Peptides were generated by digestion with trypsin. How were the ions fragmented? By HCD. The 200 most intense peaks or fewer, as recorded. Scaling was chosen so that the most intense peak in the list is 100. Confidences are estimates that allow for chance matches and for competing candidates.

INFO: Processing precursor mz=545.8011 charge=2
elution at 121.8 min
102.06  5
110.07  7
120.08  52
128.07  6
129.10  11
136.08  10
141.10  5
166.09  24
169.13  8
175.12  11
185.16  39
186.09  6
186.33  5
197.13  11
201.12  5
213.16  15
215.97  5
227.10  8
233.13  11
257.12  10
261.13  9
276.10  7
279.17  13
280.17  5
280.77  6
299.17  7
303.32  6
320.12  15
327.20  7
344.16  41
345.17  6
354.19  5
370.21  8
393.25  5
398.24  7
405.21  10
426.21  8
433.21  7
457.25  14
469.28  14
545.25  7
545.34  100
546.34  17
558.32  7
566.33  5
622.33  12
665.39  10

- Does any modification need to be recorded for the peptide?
  Yes. To be listed: oxidation on M8.

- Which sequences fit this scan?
  LVNAAPVM(+15.99)LF (confident, 99%)

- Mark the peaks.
  imm(F) at 120.08, int(PVM(+15.99)) at 344.16, a2 at 185.16, y1 at 166.09, b2 at 213.16, int(PVM(+15.99)L) at 457.25, b5 at 469.28, y2 at 279.17, y5 at 622.33, int(M(+15.99)L-CO) at 233.13, int(PV) at 197.13, int(NAA) at 257.12, b7 at 665.39, int(M(+15.99)L) at 261.13, int(PV-CO) at 169.13, y3 at 426.21, b3 at 327.20, y5-CH4SO at 558.32, b4 at 398.24, int(NA) at 186.09, int(PVM(+15.99)) isotope at 345.17, b6 at 566.33

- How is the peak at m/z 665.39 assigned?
  That's b7 at m/z 665.39, in other words the first 7 residues (LVNAAPV), charge 1+.

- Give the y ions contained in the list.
  y1, y2, y3 and y5.